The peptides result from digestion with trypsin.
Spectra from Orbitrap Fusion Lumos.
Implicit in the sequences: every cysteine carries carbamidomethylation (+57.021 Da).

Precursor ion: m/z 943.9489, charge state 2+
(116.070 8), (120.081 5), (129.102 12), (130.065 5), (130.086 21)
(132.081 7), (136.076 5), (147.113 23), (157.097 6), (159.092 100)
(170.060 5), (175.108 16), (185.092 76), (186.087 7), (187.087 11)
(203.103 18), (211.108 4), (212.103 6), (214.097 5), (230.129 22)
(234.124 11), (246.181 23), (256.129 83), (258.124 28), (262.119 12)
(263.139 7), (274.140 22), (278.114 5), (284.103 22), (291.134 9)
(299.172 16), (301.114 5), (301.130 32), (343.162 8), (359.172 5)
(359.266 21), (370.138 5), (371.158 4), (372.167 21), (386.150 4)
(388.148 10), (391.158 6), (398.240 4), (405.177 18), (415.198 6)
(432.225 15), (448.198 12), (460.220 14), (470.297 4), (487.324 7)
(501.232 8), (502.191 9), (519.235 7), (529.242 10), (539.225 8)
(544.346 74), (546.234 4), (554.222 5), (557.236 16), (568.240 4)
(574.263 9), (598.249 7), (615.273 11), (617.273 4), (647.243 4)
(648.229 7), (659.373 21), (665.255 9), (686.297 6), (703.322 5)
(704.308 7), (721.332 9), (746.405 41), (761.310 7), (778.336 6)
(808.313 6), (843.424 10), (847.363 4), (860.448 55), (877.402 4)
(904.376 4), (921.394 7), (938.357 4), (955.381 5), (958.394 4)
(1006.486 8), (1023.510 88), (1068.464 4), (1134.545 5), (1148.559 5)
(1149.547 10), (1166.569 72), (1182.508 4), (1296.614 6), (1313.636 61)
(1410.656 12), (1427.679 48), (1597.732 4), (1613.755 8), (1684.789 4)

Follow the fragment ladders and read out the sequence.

Precursor: m/z 943.9489; charge: 2+; neutral mass: 1885.883 Da.

Start at 19.018 (water plus a proton) and follow the y series from the C-terminus:
y1 147.113: +128.095 = K
y2 246.181: +99.068 = V
y3 359.266: +113.085 = L/I
y4 487.324: +128.058 = Q
y5 544.346: +57.022 = G
y6 659.373: +115.027 = D
y7 746.405: +87.032 = S
y8 860.448: +114.043 = N
y9 1023.510: +163.062 = Y
y10 1166.569: +143.059 = E(+14.02)
y11 1313.636: +147.067 = F
y12 1427.679: +114.043 = N
y13 1613.755: +186.076 = W
y14 1684.789: +71.034 = A
From the last y ion to the intact peptide (MH+): 202.10 = maybe T + T

b fragments, read from the N-terminus, starting with one proton (1.007):
b2 203.103: +202.096 = possibly A + M, or T + T (order not shown)
b3 274.140: +71.037 = A
b4 460.220: +186.080 = W
b5 574.263: +114.043 = N
b6 721.332: +147.069 = F

Result: {202.096}AWNFE(me)YNSDGQLVK, incomplete where a mass is shown. Any L could be I.

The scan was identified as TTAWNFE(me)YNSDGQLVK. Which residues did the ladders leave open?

202.096: TT, 202.095 by calculation
Peptide mass: 1885.885 Da (calculated).

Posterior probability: 0.90
Ion assignments:
immonium F 120.081
y1-H2O 129.102
y1-NH3 130.086
immonium Y 136.076
y1 147.113
immonium W 159.092
a2 175.108
b2-H2O 185.092
GQ internal 186.087
b2 203.103
AW-CO internal 230.129
NF-CO internal 234.124
y2 246.181
b3-H2O 256.129
AW internal 258.124
NF internal 262.119
FE(me)-CO internal 263.139
b3 274.140
YN internal 278.114
FE(me) internal 291.134
GQL internal 299.172
DGQ internal 301.114
WN internal 301.130
TAW internal 359.172
y3 359.266
AWN internal 372.167
SDGQ internal 388.148
GQLV internal 398.240
NFE(me) internal 405.177
a4 432.225
WNF internal 448.198
b4 460.220
y4-NH3 470.297
y4 487.324
AWNF internal 519.235
y5 544.346
b5-NH3 557.236
NFE(me)Y internal 568.240
b5 574.263
y6 659.373
b6-H2O 703.322
b6-NH3 704.308
b6 721.332
y7 746.405
y8-NH3 843.424
b7-NH3 847.363
y8 860.448
y9-NH3 1006.486
y9 1023.510
y10-H2O 1148.559
y10-NH3 1149.547
y10 1166.569
y11-NH3 1296.614
y11 1313.636
y12-NH3 1410.656
y12 1427.679
y13 1613.755
y14 1684.789